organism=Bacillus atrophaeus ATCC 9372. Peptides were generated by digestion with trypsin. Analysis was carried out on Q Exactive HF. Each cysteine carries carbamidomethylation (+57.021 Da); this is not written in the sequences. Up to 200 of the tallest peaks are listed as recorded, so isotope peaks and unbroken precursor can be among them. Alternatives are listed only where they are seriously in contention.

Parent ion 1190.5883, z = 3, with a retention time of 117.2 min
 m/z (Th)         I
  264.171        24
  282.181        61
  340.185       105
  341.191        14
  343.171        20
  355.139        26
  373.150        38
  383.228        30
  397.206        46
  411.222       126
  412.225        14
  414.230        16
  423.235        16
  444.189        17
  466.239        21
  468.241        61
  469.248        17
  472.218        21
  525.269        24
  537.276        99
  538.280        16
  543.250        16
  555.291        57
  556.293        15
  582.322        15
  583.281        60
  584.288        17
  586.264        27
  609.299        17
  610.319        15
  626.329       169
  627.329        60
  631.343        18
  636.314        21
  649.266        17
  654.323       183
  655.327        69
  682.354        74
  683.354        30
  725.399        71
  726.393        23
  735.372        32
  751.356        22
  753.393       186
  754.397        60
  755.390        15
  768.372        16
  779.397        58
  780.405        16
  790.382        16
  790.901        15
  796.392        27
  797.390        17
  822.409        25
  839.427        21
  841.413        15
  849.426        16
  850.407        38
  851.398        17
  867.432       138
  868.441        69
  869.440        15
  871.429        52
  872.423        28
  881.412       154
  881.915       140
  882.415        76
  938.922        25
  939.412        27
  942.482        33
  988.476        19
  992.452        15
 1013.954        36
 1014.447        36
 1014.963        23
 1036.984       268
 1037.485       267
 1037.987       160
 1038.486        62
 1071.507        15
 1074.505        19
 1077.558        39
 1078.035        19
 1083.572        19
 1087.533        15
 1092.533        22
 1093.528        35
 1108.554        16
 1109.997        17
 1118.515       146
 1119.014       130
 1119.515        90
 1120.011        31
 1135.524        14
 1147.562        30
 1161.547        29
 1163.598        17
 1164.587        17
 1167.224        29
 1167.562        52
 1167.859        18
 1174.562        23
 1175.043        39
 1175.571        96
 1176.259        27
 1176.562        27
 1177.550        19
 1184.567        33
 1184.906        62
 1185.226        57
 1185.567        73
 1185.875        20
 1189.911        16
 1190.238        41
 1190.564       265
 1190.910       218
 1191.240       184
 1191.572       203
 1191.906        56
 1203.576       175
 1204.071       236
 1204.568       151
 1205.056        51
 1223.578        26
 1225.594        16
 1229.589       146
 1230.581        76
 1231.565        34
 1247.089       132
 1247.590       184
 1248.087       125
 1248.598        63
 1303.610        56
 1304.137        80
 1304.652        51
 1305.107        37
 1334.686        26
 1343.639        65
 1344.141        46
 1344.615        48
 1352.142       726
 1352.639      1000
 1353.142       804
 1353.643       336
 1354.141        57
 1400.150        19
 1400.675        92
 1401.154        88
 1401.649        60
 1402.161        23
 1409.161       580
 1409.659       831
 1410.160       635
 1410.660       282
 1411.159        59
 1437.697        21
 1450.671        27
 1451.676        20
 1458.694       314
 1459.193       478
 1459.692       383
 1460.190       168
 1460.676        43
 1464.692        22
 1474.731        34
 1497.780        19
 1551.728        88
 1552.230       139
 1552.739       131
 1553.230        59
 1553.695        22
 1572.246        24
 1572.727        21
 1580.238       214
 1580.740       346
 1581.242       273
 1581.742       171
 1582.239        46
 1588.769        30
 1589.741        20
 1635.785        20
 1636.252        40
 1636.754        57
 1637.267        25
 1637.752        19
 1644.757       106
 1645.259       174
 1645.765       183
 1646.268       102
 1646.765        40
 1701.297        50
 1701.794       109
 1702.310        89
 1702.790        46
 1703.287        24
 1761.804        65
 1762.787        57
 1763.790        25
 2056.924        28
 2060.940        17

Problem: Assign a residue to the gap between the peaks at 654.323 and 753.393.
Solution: A difference of 99.070 is observed; it matches valine (V), residue mass 99.068.

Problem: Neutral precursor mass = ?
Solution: 3568.743 Da [(m/z − 1.00728) × 3].

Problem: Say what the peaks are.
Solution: y23(2+) isotope (1352.64); y24(2+) isotope (1409.66); y23(2+) 2nd isotope (1353.14); y23(2+) (1352.14); y24(2+) 2nd isotope (1410.16); y24(2+) (1409.16); y25(2+) isotope (1459.19); y25(2+) 2nd isotope (1459.69); y27(2+) isotope (1580.74); y23(2+) 3rd isotope (1353.64); y25(2+) (1458.69); y24(2+) 3rd isotope (1410.66); y27(2+) 2nd isotope (1581.24); y17(2+) (1036.98); y17(2+) isotope (1037.49); y20(2+) isotope (1204.07); y27(2+) (1580.24); b7 (753.39); y21(2+) isotope (1247.59); b6 (654.32); y28(2+) 2nd isotope (1645.77); y20(2+) (1203.58); y28(2+) isotope (1645.26); y27(2+) 3rd isotope (1581.74); a6 (626.33); y25(2+) 3rd isotope (1460.19); y17(2+) 2nd isotope (1037.99); y14(2+) (881.41); y20(2+) 2nd isotope (1204.57); y10 (1229.59); y18(2+) (1118.52); y14(2+) isotope (881.92); y26(2+) isotope (1552.23); b8 (867.43); y21(2+) (1247.09); y26(2+) 2nd isotope (1552.74); y18(2+) isotope (1119.01); b4 (411.22); y21(2+) 2nd isotope (1248.09); y29(2+) isotope (1701.79); y28(2+) (1644.76); int PIE (340.19); y28(2+) 3rd isotope (1646.27); y4 (537.28); y24-NH3(2+) (1400.68); y18(2+) 2nd isotope (1119.52); y29(2+) 2nd isotope (1702.31); y26(2+) (1551.73); y14(2+) 2nd isotope (882.42); int PIEGWV (682.35); a7 (725.40); b6 isotope (655.33); b8 isotope (868.44); y14 (1761.80); y23-NH3(2+) (1343.64); y21(2+) 3rd isotope (1248.60); p-H2O(3+) isotope (1184.91); y17(2+) 3rd isotope (1038.49); b3 (282.18); b5 (468.24); int PIEGW (583.28); a6 isotope (627.33); b7 isotope (754.40); y26(2+) 3rd isotope (1553.23); y6 (779.40); y28-NH3(2+) isotope (1636.75); y22(2+) (1303.61); y29(2+) (1701.30); y11 (1344.62); int PIEG (397.21); y23-NH3(2+) isotope (1344.14); y28-NH3(2+) (1636.25); y19(2+) (1175.04); b10 (1077.56); b8-NH3 (850.41); int EGW (373.15); p-H2O(3+) (1184.57); b7-H2O (735.37); y18(2+) 3rd isotope (1120.01); a4 (383.23); b11-NH3 (1147.56); int PIEGWV isotope (683.35); b13 (1334.69); int EGW-H2O (355.14); y15(2+) (938.92); y28-NH3(2+) 2nd isotope (1637.27); b3-H2O (264.17); b6-H2O (636.31); int EGWV (472.22); y3 (466.24); y28-H2O(2+) (1635.79); y16(2+) (988.48); y24-H2O(2+) (1400.15); b14 (1497.78); int PLSGLY (631.34); int PIEGW isotope (584.29); y18-NH3(2+) (1110.00); b5 isotope (469.25); b11 (1164.59); b8-H2O (849.43); y6 isotope (780.41); y4 isotope (538.28); y8 (1071.51); b8 2nd isotope (869.44); int PIE isotope (341.19); b4 isotope (412.23)

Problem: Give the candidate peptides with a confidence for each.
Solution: APIEGWVNPLSGLYPVDFNRDGTYELEAYQR
ID confidence: high

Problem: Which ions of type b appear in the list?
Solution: b3, b4, b5, b6, b7, b8, b10, b11, b13 and b14.

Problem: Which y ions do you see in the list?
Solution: y3, y4, y6, y8, y10, y11, y14, y15, y16, y17, y18, y19, y20, y21, y22, y23, y24, y25, y26, y27, y28 and y29.